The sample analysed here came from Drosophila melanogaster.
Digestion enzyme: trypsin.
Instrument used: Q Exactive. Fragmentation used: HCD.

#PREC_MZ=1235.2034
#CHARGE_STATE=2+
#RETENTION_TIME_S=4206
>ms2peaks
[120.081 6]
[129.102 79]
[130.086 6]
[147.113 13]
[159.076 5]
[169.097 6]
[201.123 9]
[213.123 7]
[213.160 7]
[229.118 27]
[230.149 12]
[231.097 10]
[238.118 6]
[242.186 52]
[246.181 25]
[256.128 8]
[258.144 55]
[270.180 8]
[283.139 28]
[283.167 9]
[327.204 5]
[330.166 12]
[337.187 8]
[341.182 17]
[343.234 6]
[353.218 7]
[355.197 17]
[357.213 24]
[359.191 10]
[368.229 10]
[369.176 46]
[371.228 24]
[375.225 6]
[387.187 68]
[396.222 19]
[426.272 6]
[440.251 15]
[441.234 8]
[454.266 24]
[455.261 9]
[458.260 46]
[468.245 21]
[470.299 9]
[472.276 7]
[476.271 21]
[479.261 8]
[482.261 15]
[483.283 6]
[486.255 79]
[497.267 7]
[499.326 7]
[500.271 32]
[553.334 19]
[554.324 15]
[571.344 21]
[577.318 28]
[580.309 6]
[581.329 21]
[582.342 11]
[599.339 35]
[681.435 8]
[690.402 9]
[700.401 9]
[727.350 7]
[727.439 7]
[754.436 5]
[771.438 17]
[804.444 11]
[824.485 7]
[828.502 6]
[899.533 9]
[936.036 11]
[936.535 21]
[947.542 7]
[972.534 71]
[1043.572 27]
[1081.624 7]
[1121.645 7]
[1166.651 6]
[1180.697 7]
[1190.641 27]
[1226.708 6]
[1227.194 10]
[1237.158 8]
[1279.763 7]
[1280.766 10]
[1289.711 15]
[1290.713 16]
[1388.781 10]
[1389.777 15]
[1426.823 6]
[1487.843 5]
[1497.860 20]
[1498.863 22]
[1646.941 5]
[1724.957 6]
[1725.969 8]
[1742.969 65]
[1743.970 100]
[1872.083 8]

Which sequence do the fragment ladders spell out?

From precursor m/z 1235.2034 and charge 2+, the neutral mass comes to 2468.392 Da.

y-ion series, C-terminus onward, starting at 19.018 (water plus a proton):
y1 147.113: +128.095 = K
y2 246.181: +99.068 = V
y3 375.225: +129.044 = E
y4 476.271: +101.046 = T
y5 577.318: +101.047 = T
y6 690.402: +113.084 = L/I
y7 804.444: +114.042 = N
y9 972.534: +168.090 = a mass that would fit A + P
y10 1043.572: +71.038 = A
y11 1190.641: +147.069 = F
y12 1289.711: +99.070 = V
y13 1388.781: +99.070 = V
y14 1487.843: +99.062 = V
y? 1742.969: +255.126 = residues not identified by this step
Last y -> MH+ (whole peptide): 726.43 = residues not identified by this step

The b ions, taken from the N-terminus, build up from a proton (1.007):
b2 229.118: +228.111 = a mass that would fit D + L/I, or E + V, or M + P
b3 330.166: +101.048 = T
b4 387.187: +57.021 = G
b5 486.255: +99.068 = V
b6 599.339: +113.084 = L/I
b7 727.439: +128.100 = K
b8 824.485: +97.046 = P
b? 1081.624: +257.139 = a mass that would fit E + K, or R + T
b? 1180.697: +99.073 = V
b? 1279.763: +99.066 = V
b? 1426.823: +147.060 = F
b? 1497.860: +71.037 = A

b 824.485 plus y 1487.843 differs from the neutral mass plus two protons by 158.08 = a mass that would fit A + S, or G + T

So far the sequence reads <gap 228.111>TGVLKP<gap 158.08>VVVFA<gap 168.090>NLTTEVK, with masses in place of the unread parts. L stands for leucine or isoleucine, which have the same mass.

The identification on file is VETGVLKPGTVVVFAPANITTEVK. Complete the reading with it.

The gap of 228.111 is VE, calculated 228.111.
The gap of 158.08 is GT, calculated 158.069.
The gap of 168.090 is PA, calculated 168.090.
Whole peptide: calculated 2468.389 Da, measured 2468.392.

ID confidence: 99%
Ions assigned:
- 147.113: y1
- 246.181: y2
- 375.225: y3
- 476.271: y4
- 577.318: y5
- 690.402: y6
- 804.444: y7
- 972.534: y9
- 1043.572: y10
- 1190.641: y11
- 1289.711: y12
- 1388.781: y13
- 1487.843: y14
- 1742.969: y17
- 936.036: y18²⁺
- 229.118: b2
- 330.166: b3
- 387.187: b4
- 486.255: b5
- 599.339: b6
- 727.439: b7
- 824.485: b8
- 1081.624: b11
- 1180.697: b12
- 1279.763: b13
- 1426.823: b14
- 1497.860: b15
- 129.102: y1-H2O
- 130.086: y1-NH3
- 357.213: y3-H2O
- 458.260: y4-H2O
- 1724.957: y17-H2O
- 369.176: b4-H2O
- 468.245: b5-H2O
- 581.329: b6-H2O
- 582.342: b12-NH3²⁺
- 201.123: a2
- 359.191: a4
- 571.344: a6
- 159.076: internal TG
- 169.097: internal AP
- 213.160: internal VL
- 231.097: internal ET
- 238.118: internal PGT-H2O
- 242.186: internal LK
- 256.128: internal PGT
- 258.144: internal TGV
- 270.180: internal GVL
- 283.139: internal PAN
- 355.197: internal PGTV
- 371.228: internal TGVL
- 396.222: internal PANI
- 454.266: internal PGTVV
- 497.267: internal PANIT
- 553.334: internal PGTVVV
- 120.081: immonium F
- 936.535: y18²⁺ iso1
- 1280.766: b13 iso1
- 1290.713: y12 iso1
- 1389.777: y13 iso1
- 1498.863: b15 iso1
- 1725.969: y17-H2O iso1
- 1743.970: y17 iso1